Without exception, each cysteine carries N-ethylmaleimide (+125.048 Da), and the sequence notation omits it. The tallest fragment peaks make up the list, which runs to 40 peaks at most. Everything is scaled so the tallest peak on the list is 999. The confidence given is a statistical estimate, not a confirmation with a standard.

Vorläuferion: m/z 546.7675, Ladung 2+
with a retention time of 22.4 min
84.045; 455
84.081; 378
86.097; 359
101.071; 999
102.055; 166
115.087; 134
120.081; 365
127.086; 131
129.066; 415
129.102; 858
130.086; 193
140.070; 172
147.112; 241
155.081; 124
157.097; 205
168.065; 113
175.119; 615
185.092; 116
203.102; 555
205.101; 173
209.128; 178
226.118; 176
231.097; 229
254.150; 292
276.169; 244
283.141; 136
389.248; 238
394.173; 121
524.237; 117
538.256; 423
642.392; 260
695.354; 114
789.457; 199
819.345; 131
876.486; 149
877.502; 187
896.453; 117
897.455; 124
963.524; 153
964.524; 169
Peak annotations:
  175.119 y1
  819.345 b6
  538.256 precursor-NH3^2
  84.045 imm. E-H2O
  102.055 imm. E
  120.081 imm. F
Proposed peptide: RCSEAFVR, 90%
Mods: only the fixed ones
Chemical formula: C46H73N15O14S
Calculated mass: 1091.5182 Da
Mass error: +2.0 ppm
Matched intensity: 20%
Bonds covered: 2 of 7
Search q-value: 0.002
From protein: Carnitine O-palmitoyltransferase 2, mitochondrial (Cpt2, P18886)
Organism: Rattus norvegicus
Observed mass: 1091.520 Da

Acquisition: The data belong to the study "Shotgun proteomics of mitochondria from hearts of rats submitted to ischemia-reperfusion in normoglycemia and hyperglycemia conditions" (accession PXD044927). Derived from Rattus norvegicus. Sample details: material: cardiac mitochondria; treatment: ex vivo ischemia-reperfusion; medium: hyperglycemic Krebs-Henseleit buffer. Proteins were subjected to digestion with trypsin. Measurements were performed with Q Exactive HF as the instrument.